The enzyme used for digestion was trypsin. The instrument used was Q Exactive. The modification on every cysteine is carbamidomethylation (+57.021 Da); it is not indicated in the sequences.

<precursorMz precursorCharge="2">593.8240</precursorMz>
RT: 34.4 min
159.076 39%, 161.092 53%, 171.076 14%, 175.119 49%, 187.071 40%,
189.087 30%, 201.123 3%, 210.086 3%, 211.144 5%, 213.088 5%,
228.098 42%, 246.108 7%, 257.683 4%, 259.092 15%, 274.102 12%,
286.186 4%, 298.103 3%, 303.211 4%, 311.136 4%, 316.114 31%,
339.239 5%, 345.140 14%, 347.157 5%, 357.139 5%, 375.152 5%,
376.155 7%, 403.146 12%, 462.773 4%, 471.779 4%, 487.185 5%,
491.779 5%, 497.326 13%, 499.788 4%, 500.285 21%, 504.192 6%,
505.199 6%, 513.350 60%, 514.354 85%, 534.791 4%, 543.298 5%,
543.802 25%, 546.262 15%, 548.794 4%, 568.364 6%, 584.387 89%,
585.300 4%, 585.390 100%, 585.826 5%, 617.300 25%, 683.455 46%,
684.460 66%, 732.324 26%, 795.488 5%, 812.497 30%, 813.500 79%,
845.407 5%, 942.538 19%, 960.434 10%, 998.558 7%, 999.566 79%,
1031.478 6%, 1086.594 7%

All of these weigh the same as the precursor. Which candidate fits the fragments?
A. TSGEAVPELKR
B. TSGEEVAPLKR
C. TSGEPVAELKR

B.

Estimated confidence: confident, 99%
Labelled peaks: 161.092 is a2, 171.076 is b2-H2O, 175.119 is y1, 189.087 is b2, 228.098 is b3-H2O, 246.108 is b3, 274.102 is int(SGE), 286.186 is y2-NH3, 298.103 is int(GEE-H2O), 303.211 is y2, 316.114 is int(GEE), 339.239 is int(PLK), 347.157 is a4, 357.139 is b4-H2O, 375.152 is b4, 403.146 is int(SGEE), 499.788 is y9++, 504.192 is b5, 513.350 is y4, 534.791 is y10-NH3++, 543.298 is y10++, 584.387 is y5, 683.455 is y6, 812.497 is y7, 998.558 is y9